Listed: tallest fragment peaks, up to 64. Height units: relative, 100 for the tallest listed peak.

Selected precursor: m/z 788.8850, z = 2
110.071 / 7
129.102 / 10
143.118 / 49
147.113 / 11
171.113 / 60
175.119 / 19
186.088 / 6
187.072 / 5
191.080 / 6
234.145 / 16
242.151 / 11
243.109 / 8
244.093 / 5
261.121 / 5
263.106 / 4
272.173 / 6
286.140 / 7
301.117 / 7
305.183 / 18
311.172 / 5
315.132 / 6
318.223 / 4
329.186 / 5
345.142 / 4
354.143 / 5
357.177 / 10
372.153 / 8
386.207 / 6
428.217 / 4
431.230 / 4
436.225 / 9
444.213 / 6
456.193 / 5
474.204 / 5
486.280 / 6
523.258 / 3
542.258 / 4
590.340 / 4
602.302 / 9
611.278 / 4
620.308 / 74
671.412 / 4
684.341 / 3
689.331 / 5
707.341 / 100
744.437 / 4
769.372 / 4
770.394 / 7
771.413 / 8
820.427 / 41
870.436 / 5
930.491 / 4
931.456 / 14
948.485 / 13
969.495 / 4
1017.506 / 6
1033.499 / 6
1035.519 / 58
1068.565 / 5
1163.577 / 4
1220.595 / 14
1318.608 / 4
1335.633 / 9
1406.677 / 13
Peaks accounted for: 147.113 y1; 234.145 y2; 305.183 y3; 436.225 y4; 523.258 y5; 620.308 y6; 707.341 y7; 820.427 y8; 948.485 y9; 1035.519 y10; 1163.577 y11; 1220.595 y12; 1335.633 y13; 1406.677 y14; 171.113 b2; 242.151 b3; 357.177 b4; 542.258 b6; 870.436 b9; 129.102 y1-18; 602.302 y6-18; 689.331 y7-18; 931.456 y9-17; 1017.506 y10-18; 1318.608 y13-17; 611.278 b7-18; 143.118 a2; 329.186 a4; 186.088 int(GQ); 187.072 int(AD); 244.093 int(ADG); 286.140 int(VAD); 301.117 int(DGQ); 372.153 int(ADGQ); 474.204 int(PSMAS)
Peptide candidates:
1. AVADGQSQISPSMASK (99%)
Elemental formula: C64H109N19O25S
Monoisotopic mass: 1575.7563 Da
Protein match: Transcriptional regulatory protein DegU (degU16, A0ABY3Z5R8)
Location: 150-165
Taxon: Streptomyces rimosus
Order not shown by the fragments: A1-V2

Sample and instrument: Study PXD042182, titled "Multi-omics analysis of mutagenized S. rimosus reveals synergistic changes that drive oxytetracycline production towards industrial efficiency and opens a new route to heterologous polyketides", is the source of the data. Sample source (organism): Streptomyces rimosus subsp. rimosus. The sample: material: cells. Enzyme: trypsin. Instrument of acquisition: Q Exactive HF. Processing: isotope clusters collapsed and converted to charge 1; other peaks left as measured.